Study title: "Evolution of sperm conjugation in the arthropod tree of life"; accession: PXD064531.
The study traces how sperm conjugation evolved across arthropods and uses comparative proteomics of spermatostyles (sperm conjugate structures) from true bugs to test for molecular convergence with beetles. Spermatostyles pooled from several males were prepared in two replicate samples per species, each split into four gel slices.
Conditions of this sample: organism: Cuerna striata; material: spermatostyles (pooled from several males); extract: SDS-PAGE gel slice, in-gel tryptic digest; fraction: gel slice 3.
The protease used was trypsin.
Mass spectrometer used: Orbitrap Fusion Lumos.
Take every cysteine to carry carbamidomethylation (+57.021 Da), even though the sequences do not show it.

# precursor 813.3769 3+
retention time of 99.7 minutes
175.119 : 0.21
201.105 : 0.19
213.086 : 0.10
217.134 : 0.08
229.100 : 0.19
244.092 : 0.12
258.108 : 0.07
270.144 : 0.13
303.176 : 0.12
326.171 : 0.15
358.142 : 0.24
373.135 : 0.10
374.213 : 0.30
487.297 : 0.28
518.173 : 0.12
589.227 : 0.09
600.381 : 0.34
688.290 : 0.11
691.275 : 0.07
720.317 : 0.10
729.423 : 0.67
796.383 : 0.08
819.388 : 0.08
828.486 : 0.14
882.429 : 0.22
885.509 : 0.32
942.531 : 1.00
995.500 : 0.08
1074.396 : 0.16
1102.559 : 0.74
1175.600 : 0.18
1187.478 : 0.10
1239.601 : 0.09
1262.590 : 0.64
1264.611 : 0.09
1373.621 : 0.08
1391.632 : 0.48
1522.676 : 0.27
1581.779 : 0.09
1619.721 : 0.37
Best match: VDQESFLPMECCGGVELLAQR
How sure: 0.99
Alternative assignments: none
Elemental formula: C102H164N28O35S3
Monoisotopic mass: 2437.1076 Da
Share of listed intensity explained: 80%
Cleavages seen: 14 of 20
Protein: V-type proton ATPase subunit E (g.19593, A0A1B6F2H9)
Protein positions: 133-153
Peak assignments: y1 at 175.119 | int. PM-CO at 201.105 | int. PM at 229.100 | int. DQ at 244.092 | int. QE at 258.108 | y2 at 303.176 | int. PME at 358.142 | int. DQE at 373.135 | y3 at 374.213 | y4 at 487.297 | int. PMEC at 518.173 | y5 at 600.381 | b6-H2O at 688.290 | y6 at 729.423 | b7 at 819.388 | y7 at 828.486 | y8 at 885.509 | y9 at 942.531 | y10 at 1102.559 | y11 at 1262.590 | y12-H2O at 1373.621 | y12 at 1391.632 | y13 at 1522.676 | y14 at 1619.721